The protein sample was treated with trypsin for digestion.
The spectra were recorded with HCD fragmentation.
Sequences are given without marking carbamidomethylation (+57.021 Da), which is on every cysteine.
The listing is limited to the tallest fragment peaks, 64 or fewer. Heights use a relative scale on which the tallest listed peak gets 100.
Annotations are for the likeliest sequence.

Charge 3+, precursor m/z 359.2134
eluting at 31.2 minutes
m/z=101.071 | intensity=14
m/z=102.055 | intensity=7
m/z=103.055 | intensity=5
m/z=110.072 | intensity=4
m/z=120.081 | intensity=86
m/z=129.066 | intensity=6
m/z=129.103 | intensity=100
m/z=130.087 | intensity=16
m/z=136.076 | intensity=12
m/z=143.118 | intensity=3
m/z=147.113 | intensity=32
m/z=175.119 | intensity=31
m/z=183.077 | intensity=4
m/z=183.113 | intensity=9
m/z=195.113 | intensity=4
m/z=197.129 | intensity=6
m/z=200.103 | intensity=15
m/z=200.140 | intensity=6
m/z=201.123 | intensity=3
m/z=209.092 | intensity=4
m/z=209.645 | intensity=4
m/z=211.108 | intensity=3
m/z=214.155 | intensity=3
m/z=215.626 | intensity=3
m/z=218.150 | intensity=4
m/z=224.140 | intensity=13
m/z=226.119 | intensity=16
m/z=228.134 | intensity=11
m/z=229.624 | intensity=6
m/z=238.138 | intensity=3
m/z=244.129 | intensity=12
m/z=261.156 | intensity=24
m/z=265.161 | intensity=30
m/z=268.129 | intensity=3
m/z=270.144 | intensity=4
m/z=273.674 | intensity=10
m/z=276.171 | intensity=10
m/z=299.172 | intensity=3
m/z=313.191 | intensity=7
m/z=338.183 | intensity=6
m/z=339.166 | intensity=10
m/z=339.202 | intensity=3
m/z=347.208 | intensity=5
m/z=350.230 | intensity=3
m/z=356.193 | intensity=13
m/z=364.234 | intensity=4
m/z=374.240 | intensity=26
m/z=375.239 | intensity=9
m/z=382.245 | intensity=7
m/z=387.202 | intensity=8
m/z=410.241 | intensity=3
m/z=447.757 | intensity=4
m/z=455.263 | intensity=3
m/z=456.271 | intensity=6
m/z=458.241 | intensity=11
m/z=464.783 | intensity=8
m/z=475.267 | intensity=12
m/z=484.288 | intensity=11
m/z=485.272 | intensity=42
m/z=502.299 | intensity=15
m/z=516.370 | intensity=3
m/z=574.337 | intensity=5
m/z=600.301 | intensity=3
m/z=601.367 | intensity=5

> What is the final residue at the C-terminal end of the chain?
It is lysine (K).

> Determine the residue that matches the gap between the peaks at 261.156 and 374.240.
For a gap of 113.084, the match is leucine or isoleucine (L/I), with residue mass 113.084.

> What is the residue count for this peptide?
Residues: 9.

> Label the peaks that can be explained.
147.11 y1 +K | 261.16 y2 +N | 374.24 y3 +L | 502.30 y4 +Q | 601.37 y5 +V | 464.78 y8²⁺ +KAQ | 276.17 b2 +FK | 347.21 b3 +A | 475.27 b4 +Q | 238.14 b4²⁺ | 574.34 b5 +V | 129.10 y1-H2O | 130.09 y1-NH3 | 244.13 y2-NH3 | 484.29 y4-H2O | 485.27 y4-NH3 | 456.27 y8-NH3²⁺ | 458.24 b4-NH3 | 229.62 b4-NH3²⁺ | 200.10 int. AQ | 200.14 int. KA | 228.13 int. QV | 299.17 int. AQV | 356.19 int. QVQ | 455.26 int. VQLN | 101.07 imm Q | 120.08 imm F

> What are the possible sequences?
* FKAQVQLNK | 99%

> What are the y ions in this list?
y1, y2, y3, y4, y5 and y8.